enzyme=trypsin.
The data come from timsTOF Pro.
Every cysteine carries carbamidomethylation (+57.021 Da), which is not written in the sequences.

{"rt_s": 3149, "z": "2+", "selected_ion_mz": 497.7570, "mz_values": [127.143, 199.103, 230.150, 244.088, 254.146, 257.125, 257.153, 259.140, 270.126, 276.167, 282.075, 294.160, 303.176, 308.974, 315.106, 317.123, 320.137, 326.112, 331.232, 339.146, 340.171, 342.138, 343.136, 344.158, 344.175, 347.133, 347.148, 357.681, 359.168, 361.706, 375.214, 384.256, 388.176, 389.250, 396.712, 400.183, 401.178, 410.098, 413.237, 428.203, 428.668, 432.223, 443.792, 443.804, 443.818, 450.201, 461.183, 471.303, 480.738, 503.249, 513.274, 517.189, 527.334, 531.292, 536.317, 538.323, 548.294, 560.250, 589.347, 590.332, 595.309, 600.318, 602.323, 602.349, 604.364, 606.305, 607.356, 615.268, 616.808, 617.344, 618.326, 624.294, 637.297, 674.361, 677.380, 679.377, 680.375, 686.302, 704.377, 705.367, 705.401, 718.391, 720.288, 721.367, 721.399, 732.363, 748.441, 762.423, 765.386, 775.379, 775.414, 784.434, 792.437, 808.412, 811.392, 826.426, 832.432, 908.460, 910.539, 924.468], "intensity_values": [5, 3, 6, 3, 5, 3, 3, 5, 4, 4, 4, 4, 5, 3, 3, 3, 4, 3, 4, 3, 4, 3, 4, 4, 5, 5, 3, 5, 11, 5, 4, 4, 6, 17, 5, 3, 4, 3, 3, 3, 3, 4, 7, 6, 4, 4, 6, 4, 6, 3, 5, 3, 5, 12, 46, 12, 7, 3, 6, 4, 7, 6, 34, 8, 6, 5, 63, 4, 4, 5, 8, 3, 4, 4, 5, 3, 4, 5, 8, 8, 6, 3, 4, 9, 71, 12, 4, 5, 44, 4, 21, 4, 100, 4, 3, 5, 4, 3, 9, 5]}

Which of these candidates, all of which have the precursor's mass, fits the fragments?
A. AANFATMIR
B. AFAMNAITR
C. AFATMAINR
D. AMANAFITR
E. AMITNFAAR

Best fit: D

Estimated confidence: almost certain, 99%
Labelled peaks:
* 257.125 = internal ANA
* 259.140 = y2-NH3
* 276.167 = y2
* 389.250 = y3
* 536.317 = y4
* 589.347 = y5-H2O
* 590.332 = y5-NH3
* 607.356 = y5
* 704.377 = y6-NH3
* 721.399 = y6
* 775.414 = y7-NH3
* 792.437 = y7